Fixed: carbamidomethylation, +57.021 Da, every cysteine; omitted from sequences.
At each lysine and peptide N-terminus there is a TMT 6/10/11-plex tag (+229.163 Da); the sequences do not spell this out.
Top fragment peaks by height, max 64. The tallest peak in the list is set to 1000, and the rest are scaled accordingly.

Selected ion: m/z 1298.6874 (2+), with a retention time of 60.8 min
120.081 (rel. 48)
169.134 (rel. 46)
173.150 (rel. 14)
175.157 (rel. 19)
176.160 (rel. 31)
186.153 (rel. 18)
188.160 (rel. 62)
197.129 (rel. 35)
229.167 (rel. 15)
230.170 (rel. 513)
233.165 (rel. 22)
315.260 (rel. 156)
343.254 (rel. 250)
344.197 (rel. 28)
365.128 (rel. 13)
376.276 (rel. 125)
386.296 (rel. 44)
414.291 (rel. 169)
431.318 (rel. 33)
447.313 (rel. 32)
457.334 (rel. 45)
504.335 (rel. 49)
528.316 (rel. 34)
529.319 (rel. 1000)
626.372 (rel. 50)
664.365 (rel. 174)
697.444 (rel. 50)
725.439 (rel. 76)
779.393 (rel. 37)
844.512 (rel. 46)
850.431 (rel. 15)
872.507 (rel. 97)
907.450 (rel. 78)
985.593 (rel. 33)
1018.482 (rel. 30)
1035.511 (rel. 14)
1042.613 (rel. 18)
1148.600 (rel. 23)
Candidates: {"LADPVFIGFCVLQGADCGAK": "99%"}
Formula: C111[13C]8H188N26[15N]2O32S2
Theoretical neutral mass: 2595.3595 Da
Intensity explained: 92%
Protein: UDP-N-acetylhexosamine pyrophosphorylase-like protein 1 (Uap1l1, Q3TW96)
Position in protein: 262-281
Order not shown by the fragments: F9-V11
Peak labels:
120.081 (rel. 48) immonium F
169.134 (rel. 46) int. PV-CO
173.150 (rel. 14) unassigned
175.157 (rel. 19) unassigned
176.160 (rel. 31) unassigned
186.153 (rel. 18) unassigned
188.160 (rel. 62) unassigned
197.129 (rel. 35) int. PV
229.167 (rel. 15) unassigned
230.170 (rel. 513) cleaved tag
233.165 (rel. 22) unassigned
315.260 (rel. 156) a1+
343.254 (rel. 250) b1+
344.197 (rel. 28) int. PVF
365.128 (rel. 13) int. GFC
376.276 (rel. 125) y1+
386.296 (rel. 44) a2+
414.291 (rel. 169) b2+
431.318 (rel. 33) unassigned
447.313 (rel. 32) y2+
457.334 (rel. 45) unassigned
504.335 (rel. 49) y3+
528.316 (rel. 34) unassigned
529.319 (rel. 1000) b3+
626.372 (rel. 50) b4+
664.365 (rel. 174) y4+
697.444 (rel. 50) a5+
725.439 (rel. 76) b5+
779.393 (rel. 37) y5+
844.512 (rel. 46) a6+
850.431 (rel. 15) y6+
872.507 (rel. 97) b6+
907.450 (rel. 78) y7+
985.593 (rel. 33) b7+
1018.482 (rel. 30) y8-NH3+
1035.511 (rel. 14) y8+
1042.613 (rel. 18) b8+
1148.600 (rel. 23) y9+

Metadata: Organism of origin: Mus musculus. Sample details: strain: C57BL/6 background; material: tibialis anterior muscle; health: mixed: healthy and Duchenne muscular dystrophy models; time: 16 weeks of age; multiplexed genotypes: wild type, mdx, mdx52 (3 mice each); fraction: IEF fraction 23. Proteolysis: trypsin. Fragmentation: HCD; instrument: Q Exactive.